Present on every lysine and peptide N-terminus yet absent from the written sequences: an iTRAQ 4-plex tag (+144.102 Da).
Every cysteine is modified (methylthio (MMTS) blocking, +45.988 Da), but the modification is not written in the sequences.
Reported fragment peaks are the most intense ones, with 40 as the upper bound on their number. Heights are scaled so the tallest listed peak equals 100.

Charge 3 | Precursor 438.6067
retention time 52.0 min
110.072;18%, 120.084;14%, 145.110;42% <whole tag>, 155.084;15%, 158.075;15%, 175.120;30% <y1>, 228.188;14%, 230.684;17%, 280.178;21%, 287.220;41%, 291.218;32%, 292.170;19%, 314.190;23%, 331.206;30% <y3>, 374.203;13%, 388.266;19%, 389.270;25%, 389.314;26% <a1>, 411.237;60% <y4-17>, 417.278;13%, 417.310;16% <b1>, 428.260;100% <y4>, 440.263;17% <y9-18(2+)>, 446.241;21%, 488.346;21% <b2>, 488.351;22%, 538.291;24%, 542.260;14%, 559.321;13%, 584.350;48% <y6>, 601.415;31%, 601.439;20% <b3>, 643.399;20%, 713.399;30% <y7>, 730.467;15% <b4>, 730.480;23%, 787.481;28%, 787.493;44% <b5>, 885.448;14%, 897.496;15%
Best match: KALEGVPGVR (secure, 99%)
PTMs: only the fixed ones
Mass error: -6.7 ppm
Cleavages seen: 8 of 9
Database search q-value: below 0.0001
Species: Acidithiobacillus ferrooxidans

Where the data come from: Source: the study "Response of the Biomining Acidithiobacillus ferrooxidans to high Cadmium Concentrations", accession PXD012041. Sample: Acidithiobacillus ferrooxidans ATCC 53993. Sample details: strain: ATCC 53993; material: cells; itraq mix: control (114), adapted to 100 mM CdSO4 (115), 60 min shock in 75 mM CdSO4 (116). The protease here was trypsin. Note that the instrument was TripleTOF 5600.